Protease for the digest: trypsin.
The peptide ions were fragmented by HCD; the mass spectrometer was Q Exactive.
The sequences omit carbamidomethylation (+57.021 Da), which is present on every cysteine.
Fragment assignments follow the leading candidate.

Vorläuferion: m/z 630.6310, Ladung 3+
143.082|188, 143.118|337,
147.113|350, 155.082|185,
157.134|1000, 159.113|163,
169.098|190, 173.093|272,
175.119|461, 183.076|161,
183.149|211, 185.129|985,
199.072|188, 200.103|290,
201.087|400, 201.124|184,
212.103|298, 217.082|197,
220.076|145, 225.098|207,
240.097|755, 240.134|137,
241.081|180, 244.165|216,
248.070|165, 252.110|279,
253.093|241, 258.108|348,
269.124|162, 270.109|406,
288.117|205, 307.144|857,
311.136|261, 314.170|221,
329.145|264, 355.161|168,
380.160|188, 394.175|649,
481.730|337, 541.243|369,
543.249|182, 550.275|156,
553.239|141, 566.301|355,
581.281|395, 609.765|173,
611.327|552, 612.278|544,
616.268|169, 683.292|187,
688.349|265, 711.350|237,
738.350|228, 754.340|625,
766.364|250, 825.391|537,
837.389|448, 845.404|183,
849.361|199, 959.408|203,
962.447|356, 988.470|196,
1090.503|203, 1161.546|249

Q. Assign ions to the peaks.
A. y1 147.11; y2 307.14; y3 394.18; y4 541.24; y5 612.28; y6 711.35; y7 825.39; y8 962.45; y8++ 481.73; y10 1090.50; y11 1161.55; y11++ 581.28; b2 185.13; b3 314.17; a2 157.13; int(AGA) 200.10; int(EAG-H2O) 240.10; int(EAG) 258.11; int(ASE-H2O) 270.11; int(ASE) 288.12; int(AEQ-H2O) 311.14; int(AEQ) 329.15

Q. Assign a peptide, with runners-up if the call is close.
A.
1) LAEQASEAGAHNVAFSCK (prob. 0.99)

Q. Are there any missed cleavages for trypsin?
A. It has none.